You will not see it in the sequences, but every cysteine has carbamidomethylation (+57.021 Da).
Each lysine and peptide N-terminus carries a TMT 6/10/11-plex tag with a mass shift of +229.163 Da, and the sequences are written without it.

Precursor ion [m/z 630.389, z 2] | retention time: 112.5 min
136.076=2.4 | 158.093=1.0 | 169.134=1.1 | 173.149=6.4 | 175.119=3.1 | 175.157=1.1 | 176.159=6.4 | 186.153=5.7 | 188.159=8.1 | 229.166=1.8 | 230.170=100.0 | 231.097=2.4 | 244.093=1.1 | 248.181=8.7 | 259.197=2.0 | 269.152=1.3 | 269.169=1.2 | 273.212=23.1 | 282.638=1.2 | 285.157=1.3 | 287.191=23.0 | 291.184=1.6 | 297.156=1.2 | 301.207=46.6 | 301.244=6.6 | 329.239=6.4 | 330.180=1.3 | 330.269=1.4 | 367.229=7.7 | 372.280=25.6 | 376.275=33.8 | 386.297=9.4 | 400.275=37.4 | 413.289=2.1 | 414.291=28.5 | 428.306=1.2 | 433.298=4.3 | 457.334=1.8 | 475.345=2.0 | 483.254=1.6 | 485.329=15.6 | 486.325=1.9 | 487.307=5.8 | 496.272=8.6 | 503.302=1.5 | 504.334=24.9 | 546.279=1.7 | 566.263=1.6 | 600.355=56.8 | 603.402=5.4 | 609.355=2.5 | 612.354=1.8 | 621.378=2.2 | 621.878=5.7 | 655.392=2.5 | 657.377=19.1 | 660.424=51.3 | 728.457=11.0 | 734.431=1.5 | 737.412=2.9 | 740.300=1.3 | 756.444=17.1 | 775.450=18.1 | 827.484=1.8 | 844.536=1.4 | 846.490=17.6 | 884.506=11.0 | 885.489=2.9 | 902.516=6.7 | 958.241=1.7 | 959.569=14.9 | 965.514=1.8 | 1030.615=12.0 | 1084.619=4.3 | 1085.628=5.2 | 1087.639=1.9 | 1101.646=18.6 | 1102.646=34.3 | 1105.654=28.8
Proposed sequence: ALADGVQK
Estimated confidence: 99%
Also possible: none
Formula: C50[13C]8H100N12[15N]2O16 | Theoretical neutral mass: 1258.7651 Da | Explained intensity: 60% | Backbone bonds with an ion: 7 of 7 | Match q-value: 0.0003 | Observed mass: 1258.763 Da
Peak assignments: {"230.170": "intact tag", "244.093": "int(ADG)", "273.212": "a1", "285.157": "int(GVQ)", "301.207": "b1", "376.275": "y1", "386.297": "a2", "414.291": "b2", "457.334": "a3", "485.329": "b3", "486.325": "y2-H2O", "487.307": "y2-NH3", "504.334": "y2", "600.355": "b4", "603.402": "y3", "621.378": "precursor-H2O++", "621.878": "precursor-NH3++", "657.377": "b5", "660.424": "y4", "756.444": "b6", "775.450": "y5", "846.490": "y6", "884.506": "b7", "959.569": "y7"}

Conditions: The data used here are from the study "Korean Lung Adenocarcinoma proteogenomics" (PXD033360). Species sampled: Homo sapiens. Recorded for this sample: material: lung tissue; clinical group: never-smoker lung adenocarcinoma without EGFR or ALK alteration; extract: tryptic peptides, high-pH reversed-phase fraction, global proteome; fraction: 22. Peptides were generated by digestion with trypsin. Acquisition details: instrument Q Exactive, fragmentation HCD.